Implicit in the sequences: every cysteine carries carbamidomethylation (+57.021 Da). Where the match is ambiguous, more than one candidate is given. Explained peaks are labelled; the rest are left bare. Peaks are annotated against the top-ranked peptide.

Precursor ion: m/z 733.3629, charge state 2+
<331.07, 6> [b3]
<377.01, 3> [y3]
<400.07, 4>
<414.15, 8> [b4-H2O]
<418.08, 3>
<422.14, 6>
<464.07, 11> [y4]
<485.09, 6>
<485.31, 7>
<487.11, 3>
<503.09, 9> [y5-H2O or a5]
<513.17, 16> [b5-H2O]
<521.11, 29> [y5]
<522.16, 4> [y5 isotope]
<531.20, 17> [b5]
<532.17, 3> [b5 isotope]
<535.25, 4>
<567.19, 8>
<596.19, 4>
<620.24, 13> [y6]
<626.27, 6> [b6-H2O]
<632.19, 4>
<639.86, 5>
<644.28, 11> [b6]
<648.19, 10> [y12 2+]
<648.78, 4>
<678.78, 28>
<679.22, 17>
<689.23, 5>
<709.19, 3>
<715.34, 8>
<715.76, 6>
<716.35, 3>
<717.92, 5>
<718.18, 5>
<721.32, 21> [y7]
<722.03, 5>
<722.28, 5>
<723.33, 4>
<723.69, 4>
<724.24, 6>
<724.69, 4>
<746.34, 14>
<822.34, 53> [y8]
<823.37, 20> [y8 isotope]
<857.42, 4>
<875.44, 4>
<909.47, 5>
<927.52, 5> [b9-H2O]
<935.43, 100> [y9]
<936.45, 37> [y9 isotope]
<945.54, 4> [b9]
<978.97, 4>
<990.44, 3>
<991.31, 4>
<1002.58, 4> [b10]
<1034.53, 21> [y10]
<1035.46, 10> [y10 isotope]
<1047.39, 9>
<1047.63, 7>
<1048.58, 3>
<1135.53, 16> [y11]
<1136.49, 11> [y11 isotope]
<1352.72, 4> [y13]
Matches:
#1 IGCTVITTVGSDDK [0.99]
Modifications: only the fixed ones
Formula: C60H104N16O24S
Precursor error: -1.2 ppm
Explained intensity: 67%
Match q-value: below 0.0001

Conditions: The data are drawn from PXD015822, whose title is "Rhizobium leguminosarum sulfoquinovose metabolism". The sample under study is from Rhizobium cf. leguminosarum. The peptides come from proteins digested with trypsin. The peptide ions were fragmented by CID; the mass spectrometer was LTQ Orbitrap Elite. Fragments were measured at unit resolution, so match them within 0.5 m/z.